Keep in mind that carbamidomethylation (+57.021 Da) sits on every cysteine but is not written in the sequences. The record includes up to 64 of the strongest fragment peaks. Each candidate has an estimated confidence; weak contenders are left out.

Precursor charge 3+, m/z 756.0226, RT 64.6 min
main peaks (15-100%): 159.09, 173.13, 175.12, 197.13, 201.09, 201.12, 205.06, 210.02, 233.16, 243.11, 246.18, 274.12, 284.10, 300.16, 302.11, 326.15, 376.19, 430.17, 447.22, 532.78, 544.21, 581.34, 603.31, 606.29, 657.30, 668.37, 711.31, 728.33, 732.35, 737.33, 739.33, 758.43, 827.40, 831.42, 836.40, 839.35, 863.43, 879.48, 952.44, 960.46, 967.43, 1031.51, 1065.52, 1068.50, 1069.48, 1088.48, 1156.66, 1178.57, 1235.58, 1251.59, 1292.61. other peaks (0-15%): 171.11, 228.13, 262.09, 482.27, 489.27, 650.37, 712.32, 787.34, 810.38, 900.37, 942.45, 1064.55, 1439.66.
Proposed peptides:
  DWQNIAVM[+15.9949]GGFAEVENNEVK (99%)
Calculated mass: 2265.0372 Da
Error: +3.9 ppm
Share of listed intensity explained: 53%
Taxon: Synechocystis sp.
Annotation:
imm. W: 159.09
internal AV: 171.11
internal AE: 201.09
internal M[+15.9949]G: 205.06
internal NI: 228.13
internal QN: 243.11
y2: 246.18
internal M[+15.9949]GG: 262.09
a2: 274.12
b2-H2O: 284.10
internal AEV: 300.16
b2: 302.11
b3: 430.17
internal FAEV: 447.22
y4: 489.27
b4: 544.21
y5: 603.31
b5: 657.30
b6-NH3: 711.31
b6: 728.33
y6: 732.35
b7-NH3: 810.38
b7: 827.40
y7: 831.42
y8-H2O: 942.45
y8: 960.46
y9: 1031.51
b10: 1088.48
y10: 1178.57
y11: 1235.58
y12: 1292.61

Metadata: organism=Synechocystis sp. PCC 6803 substr. GT-S. Experimental condition: treatment: BS3 chemical cross-linking. Cleavage enzyme: trypsin. Spectra from Q Exactive HF.